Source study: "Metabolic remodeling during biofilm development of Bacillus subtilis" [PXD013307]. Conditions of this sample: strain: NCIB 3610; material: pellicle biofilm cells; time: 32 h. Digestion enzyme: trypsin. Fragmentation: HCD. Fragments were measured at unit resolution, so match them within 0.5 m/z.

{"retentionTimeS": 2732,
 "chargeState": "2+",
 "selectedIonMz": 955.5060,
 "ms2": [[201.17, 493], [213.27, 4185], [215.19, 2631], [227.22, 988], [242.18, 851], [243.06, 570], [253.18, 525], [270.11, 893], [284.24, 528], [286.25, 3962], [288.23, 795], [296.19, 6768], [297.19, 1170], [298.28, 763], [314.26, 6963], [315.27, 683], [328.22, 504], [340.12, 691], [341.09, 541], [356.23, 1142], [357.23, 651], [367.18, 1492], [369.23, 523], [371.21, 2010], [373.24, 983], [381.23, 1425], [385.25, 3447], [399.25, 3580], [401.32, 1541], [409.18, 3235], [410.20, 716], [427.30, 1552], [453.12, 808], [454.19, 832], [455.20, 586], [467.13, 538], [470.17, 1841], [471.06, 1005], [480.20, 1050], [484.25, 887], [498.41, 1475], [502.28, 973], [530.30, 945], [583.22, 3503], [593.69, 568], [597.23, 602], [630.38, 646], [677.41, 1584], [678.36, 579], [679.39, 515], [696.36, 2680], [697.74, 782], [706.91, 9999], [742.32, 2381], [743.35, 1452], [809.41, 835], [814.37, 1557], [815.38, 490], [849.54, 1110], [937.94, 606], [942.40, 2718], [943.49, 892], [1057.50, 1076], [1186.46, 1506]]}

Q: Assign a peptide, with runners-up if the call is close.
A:
1) IVTLAPEEDQHFELIR, probability 99%

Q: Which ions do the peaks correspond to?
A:
ion	m/z
b2	213.27
y2-H2O	270.11
a3	286.25
y2	288.23
b3-H2O	296.19
b3	314.26
a4	399.25
y3	401.32
b4-H2O	409.18
b4-H2O+i	410.20
b4	427.30
b5-H2O	480.20
b5	498.41
y4	530.30
y5	677.41
y5+i	678.36
a7	696.36
y11²⁺	706.91
y12²⁺	742.32
y6	814.37
y6+i	815.38
y14²⁺	849.54
y7	942.40
y7+i	943.49
y8	1057.50
y9	1186.46